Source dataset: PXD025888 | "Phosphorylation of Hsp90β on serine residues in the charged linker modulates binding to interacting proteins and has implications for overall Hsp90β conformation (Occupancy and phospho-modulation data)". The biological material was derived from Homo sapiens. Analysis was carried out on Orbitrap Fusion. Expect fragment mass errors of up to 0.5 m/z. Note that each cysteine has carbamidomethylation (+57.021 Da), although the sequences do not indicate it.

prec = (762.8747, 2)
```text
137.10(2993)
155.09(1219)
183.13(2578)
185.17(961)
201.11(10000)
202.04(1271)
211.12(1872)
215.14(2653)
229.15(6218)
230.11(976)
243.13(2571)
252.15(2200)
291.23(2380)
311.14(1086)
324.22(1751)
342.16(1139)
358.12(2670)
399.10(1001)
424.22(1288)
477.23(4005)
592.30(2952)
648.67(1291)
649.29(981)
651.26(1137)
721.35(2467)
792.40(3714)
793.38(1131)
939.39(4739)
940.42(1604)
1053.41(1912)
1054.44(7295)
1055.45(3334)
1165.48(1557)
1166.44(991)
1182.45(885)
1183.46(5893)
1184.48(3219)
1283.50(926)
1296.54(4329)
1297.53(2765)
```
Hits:
- EVLEDFAEDGEK[Label:13C(6)15N(2)]K[Label:13C(6)15N(2)] (0.99)
Elemental formula: C53[13C]12H101N11[15N]4O26
Share of listed intensity explained: 75%
Source protein: Dynamin-like GTPase OPA1, mitochondrial (OPA1, O60313)
Position in protein: 912-924
Species: Homo sapiens
Order not shown by the fragments: E1-V2, G10-E11
Peaks accounted for: 155.09 y1, 291.23 y2, 477.23 y4, 592.30 y5, 721.35 y6, 792.40 y7, 939.39 y8, 1054.44 y9, 1183.46 y10, 1296.54 y11, 649.29 y11^2, 229.15 b2, 342.16 b3, 137.10 y1-H2O, 1165.48 y10-H2O, 211.12 b2-H2O, 324.22 b3-H2O, 201.11 a2, 793.38 y7 isotope, 940.42 y8 isotope, 1055.45 y9 isotope, 1184.48 y10 isotope, 1297.53 y11 isotope